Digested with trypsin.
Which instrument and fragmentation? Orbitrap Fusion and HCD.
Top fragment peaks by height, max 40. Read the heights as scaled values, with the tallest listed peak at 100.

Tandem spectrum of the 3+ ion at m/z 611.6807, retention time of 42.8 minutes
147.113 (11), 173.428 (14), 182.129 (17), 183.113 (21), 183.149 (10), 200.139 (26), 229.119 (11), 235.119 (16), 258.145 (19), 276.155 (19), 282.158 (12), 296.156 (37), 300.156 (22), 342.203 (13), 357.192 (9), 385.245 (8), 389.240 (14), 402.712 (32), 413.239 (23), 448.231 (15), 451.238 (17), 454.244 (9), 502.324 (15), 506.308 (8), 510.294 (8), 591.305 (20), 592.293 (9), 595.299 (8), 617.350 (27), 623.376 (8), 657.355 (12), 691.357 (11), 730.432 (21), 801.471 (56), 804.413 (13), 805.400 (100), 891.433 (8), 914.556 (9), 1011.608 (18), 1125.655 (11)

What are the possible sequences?
QVFPHVNPLAIDLIEK
Probability: 99%

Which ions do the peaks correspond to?
- 805.400: b7-NH3+
- 801.471: y7+
- 296.156: b5-H2O++
- 402.712: b7-H2O++
- 617.350: y5+
- 200.139: a2+
- 413.239: internal LAID
- 300.156: internal AID
- 730.432: y6+
- 591.305: b5-H2O+
- 276.155: y2+
- 258.145: y2-H2O+
- 1011.608: y9+
- 451.238: b8-H2O++
- 235.119: internal PH
- 448.231: internal PHVN
- 502.324: y4+
- 389.240: y3+
- 342.203: internal IDL
- 804.413: b7-H2O+
- 657.355: b12-H2O++
- 1125.655: y10+
- 147.113: y1+
- 691.357: b6-NH3+
- 229.119: internal ID
- 592.293: b5-NH3+
- 454.244: b4-H2O+
- 914.556: y8+
- 357.192: b3-H2O+
- 623.376: internal PLAIDL
- 510.294: internal PLAID
- 506.308: y9++

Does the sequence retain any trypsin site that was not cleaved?
No.

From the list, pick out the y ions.
y1, y2, y3, y4, y5, y6, y7, y8, y9 and y10.

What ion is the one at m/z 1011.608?
The ion observed at m/z 1011.608 is y9+. It represents the last 9 residues (PLAIDLIEK), charge 1+.